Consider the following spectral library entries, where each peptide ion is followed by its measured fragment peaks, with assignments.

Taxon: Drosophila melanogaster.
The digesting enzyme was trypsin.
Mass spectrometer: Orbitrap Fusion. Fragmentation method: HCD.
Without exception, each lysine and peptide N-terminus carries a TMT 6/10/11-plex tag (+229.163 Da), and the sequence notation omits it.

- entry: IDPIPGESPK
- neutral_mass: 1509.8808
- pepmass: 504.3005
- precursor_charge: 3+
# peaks
155.082,25 <internal-PG>;
157.097,2 <internal-SP-28>;
171.077,1;
176.160,2;
183.149,1;
185.092,2 <internal-SP>;
187.072,2 <internal-GE>;
188.160,1;
199.072,2 <internal-ES-18>;
217.082,3 <internal-ES>;
230.170,36 <whole tag>;
237.168,19 <y2^2+>;
248.181,2;
256.093,1 <internal-GES-18>;
256.129,7;
271.679,1 <y3-18^2+>;
274.104,6 <internal-GES>;
280.684,2 <y3^2+>;
284.124,22 <internal-PGE>;
309.145,1;
315.259,16 <a1>;
320.715,2;
326.135,1;
330.270,1;
343.161,3;
343.254,18 <b1>;
353.146,6;
360.281,2;
371.156,14 <internal-PGES>;
376.276,37 <y1>;
386.260,1;
386.297,2;
413.237,4 <y6-18^2+>;
422.243,13 <y6^2+>;
440.271,1 <b2-18>;
442.287,4;
457.279,2;
458.282,98 <b2>;
459.263,2;
467.355,8;
472.326,2;
473.329,100 <y2>;
479.273,2;
487.308,2;
511.345,7;
527.340,2 <a3>;
542.351,4 <y3-18>;
554.332,1;
555.335,76 <b3>;
560.361,34 <y3>;
572.368,1;
639.421,1;
640.424,56 <a4>;
667.418,1;
668.419,60 <b4>;
671.393,4 <y4-18>;
689.404,12 <y4>;
728.415,4 <y5-18>;
746.426,39 <y5>;
822.493,2 <b6>;
825.468,3 <y6-18>;
843.479,28 <y6>;
951.536,2 <b7>
$$$$
Confidence in the match: very high

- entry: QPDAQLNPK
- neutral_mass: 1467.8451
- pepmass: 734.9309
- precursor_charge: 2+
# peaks
120.081,5;
136.076,3;
173.150,4;
175.119,3;
175.156,4;
176.160,7;
186.087,2;
186.153,3;
188.160,5;
200.103,2 <internal-AQ>;
213.087,4 <internal-PD>;
229.167,2;
230.170,73 <whole tag>;
247.197,9;
248.181,2;
284.124,5 <internal-PDA>;
301.151,3;
315.203,2;
330.234,42 <a1>;
358.229,69 <b1>;
376.276,18 <y1>;
386.260,2;
412.183,11 <internal-PDAQ>;
472.326,2;
473.329,100 <y2>;
497.272,3;
525.267,5 <internal-PDAQL>;
529.319,2;
569.361,2 <y3-18>;
570.309,30 <b3>;
570.344,3 <y3-17>;
587.372,22 <y3>;
598.339,2;
600.331,4;
622.285,3;
639.310,6 <internal-PDAQLN>;
641.346,9 <b4>;
658.373,3;
700.456,12 <y4>;
700.510,3;
726.418,7 <prec-17^2+>;
741.410,5 <a5>;
769.405,22 <b5>;
769.474,3;
811.488,2 <y5-17>;
828.515,4 <y5>;
854.494,4 <a6>;
882.489,12 <b6>;
899.553,15 <y6>;
954.507,2;
956.513,2;
968.537,4 <a7>;
979.504,3 <b7-17>;
996.532,21 <b7>;
1000.471,2;
1014.581,2 <y7>;
1094.606,4 <y8-17>;
1111.632,29 <y8>;
1239.690,2;
1294.702,2;
1310.727,4;
1311.727,9;
1313.734,7;
1313.864,2
$$$$
Confidence in the match: very high

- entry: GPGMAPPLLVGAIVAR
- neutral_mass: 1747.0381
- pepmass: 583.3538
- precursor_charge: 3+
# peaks
158.092,1 <y1-17>;
167.118,1 <internal-PP-28>;
175.119,8 <y1>;
183.149,5 <internal-PL-28>;
185.165,3 <internal-LV-28>;
195.113,2 <internal-PP>;
210.149,1;
211.144,5 <internal-PL>;
213.160,1 <internal-LV>;
228.134,2 <internal-VGA>;
229.129,2 <y2-17>;
230.170,3 <whole tag>;
242.150,5 <internal-GAI>;
246.156,2 <y2>;
280.202,4;
287.191,3 <b1>;
308.196,9 <internal-PPL>;
313.223,3;
322.175,8;
324.228,3 <internal-PLL>;
328.197,3 <y3-17>;
341.218,4 <internal-LVGA>;
345.224,3 <y3>;
370.701,17;
376.275,1;
377.238,1;
393.286,3;
419.228,3;
421.280,5 <internal-PPLL>;
441.265,12 <b3>;
454.302,1;
458.308,5 <y4>;
496.307,1;
504.831,2 <y10^2+>;
520.349,1 <internal-PPLLV>;
529.345,7 <y5>;
544.311,15 <a4>;
551.355,1 <internal-PLLVGA>;
553.357,11 <y11^2+>;
569.339,1 <y6-17>;
571.301,1;
572.306,47 <b4>;
586.366,50 <y6>;
615.348,18 <a5>;
642.341,2;
643.343,100 <b5>;
656.396,1;
674.407,3;
685.435,36 <y7>;
740.396,2 <b6>;
798.519,26 <y8>;
911.603,10 <y9>;
922.538,5 <a8>;
950.532,17 <b8>;
1008.655,27 <y10>;
1063.616,3 <b9>;
1105.708,4 <y11>
$$$$
Confidence in the match: very high

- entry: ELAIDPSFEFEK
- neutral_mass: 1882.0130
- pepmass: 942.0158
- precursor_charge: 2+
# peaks
120.081,5 <imm F>;
136.076,2;
173.150,2;
175.119,4;
175.156,2;
176.160,5;
185.092,2 <internal-PS>;
186.153,2;
188.160,6;
229.167,2;
230.170,69 <whole tag>;
248.181,5;
273.212,2;
277.118,2 <internal-FE>;
282.108,2;
301.207,2;
313.243,2;
331.218,19 <a1>;
332.160,2 <internal-PSF>;
359.212,50 <b1>;
376.275,35 <y1>;
444.302,13 <a2>;
461.203,6 <internal-PSFE>;
471.313,2;
472.296,43 <b2>;
487.307,2 <y2-18>;
505.318,15 <y2>;
515.339,9 <a3>;
516.157,2;
543.334,65 <b3>;
576.230,2;
608.271,2 <internal-PSFEF>;
628.423,6 <a4>;
652.387,23 <y3>;
656.418,24 <b4>;
673.444,2;
699.460,4;
737.314,2 <internal-PSFEFE>;
753.434,3 <b5-18>;
763.418,2 <y4-18>;
770.442,3;
771.445,100 <b5>;
781.429,12 <y4>;
883.419,3;
928.498,8 <y5>;
937.521,2 <b7-18>;
954.457,4;
955.456,6;
955.529,3 <b7>;
957.464,4;
1015.530,7 <y6>;
1074.601,2 <a8>;
1094.572,7 <y7-18>;
1102.598,2 <b8>;
1111.581,2;
1112.582,88 <y7>;
1227.609,12 <y8>;
1231.640,4 <b9>;
1340.693,5 <y9>;
1411.731,4 <y10>;
1524.815,3 <y11>;
1724.890,2;
1725.894,5;
1727.899,4
$$$$
Confidence in the match: very high

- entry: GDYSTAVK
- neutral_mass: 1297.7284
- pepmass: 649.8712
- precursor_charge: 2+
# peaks
159.077,3;
173.150,4;
175.119,6;
175.156,3;
176.160,4;
186.153,5;
188.160,7;
229.167,3;
230.170,100 <whole tag>;
248.181,5;
258.145,3;
259.104,3;
259.197,3 <a1>;
287.192,9 <b1>;
288.203,3;
295.660,3;
305.202,3;
330.234,7;
352.198,3;
358.229,3;
365.239,10;
376.276,57 <y1>;
386.260,8;
393.234,23;
402.219,67 <b2>;
471.313,3;
473.329,3;
475.344,22 <y2>;
521.292,7;
537.288,9 <a3>;
546.382,21 <y3>;
565.282,16 <b3>;
590.314,3;
608.325,6;
624.320,6 <a4>;
627.858,7;
640.867,11 <prec-18^2+>;
644.834,3;
647.430,16 <y4>;
652.314,20 <b4>;
708.389,4;
709.337,5;
725.367,10 <a5>;
734.462,20 <y5>;
735.352,8 <b5-18>;
736.384,20;
753.362,25 <b5>;
780.374,4;
796.405,13 <a6>;
806.389,9 <b6-18>;
824.400,47 <b6>;
832.418,5;
849.468,5;
895.473,7 <a7>;
897.526,27 <y6>;
923.468,31 <b7>;
936.501,3;
941.479,8;
1012.553,5 <y7>;
1069.574,14;
1123.596,5;
1140.610,26;
1141.611,52;
1143.618,54
$$$$
Confidence in the match: very high